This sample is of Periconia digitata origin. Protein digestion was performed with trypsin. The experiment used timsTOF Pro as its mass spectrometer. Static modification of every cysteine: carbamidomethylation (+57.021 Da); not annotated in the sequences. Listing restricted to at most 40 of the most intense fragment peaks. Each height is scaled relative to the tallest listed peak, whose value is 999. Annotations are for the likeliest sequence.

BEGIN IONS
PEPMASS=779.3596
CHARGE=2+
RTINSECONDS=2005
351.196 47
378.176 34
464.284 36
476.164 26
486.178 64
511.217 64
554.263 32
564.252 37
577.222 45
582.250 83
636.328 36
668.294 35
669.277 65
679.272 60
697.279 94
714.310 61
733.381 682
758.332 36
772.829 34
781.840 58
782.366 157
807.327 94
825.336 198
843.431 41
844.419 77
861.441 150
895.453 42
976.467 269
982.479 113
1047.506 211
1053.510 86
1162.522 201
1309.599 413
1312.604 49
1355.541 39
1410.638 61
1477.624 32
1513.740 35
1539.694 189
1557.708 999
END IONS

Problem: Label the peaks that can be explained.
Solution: 351.196 -> y3 +GFK | 464.284 -> y4 +L | 636.328 -> y6 +GD | 733.381 -> y7 +P | 861.441 -> y8 +Q | 976.467 -> y9 +D | 1047.506 -> y10 +A | 1162.522 -> y11 +D | 1309.599 -> y12 +F | 1410.638 -> y13 +T | 511.217 -> b4 | 582.250 -> b5 +A | 697.279 -> b6 +D | 825.336 -> b7 +Q | 843.431 -> y8-H2O | 844.419 -> y8-NH3 | 378.176 -> b3-H2O | 679.272 -> b6-H2O | 807.327 -> b7-H2O | 1557.708 -> precursor

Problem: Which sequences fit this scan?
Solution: FTFDADQPGDLGFK 99%

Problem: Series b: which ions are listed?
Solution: b4, b5, b6 and b7.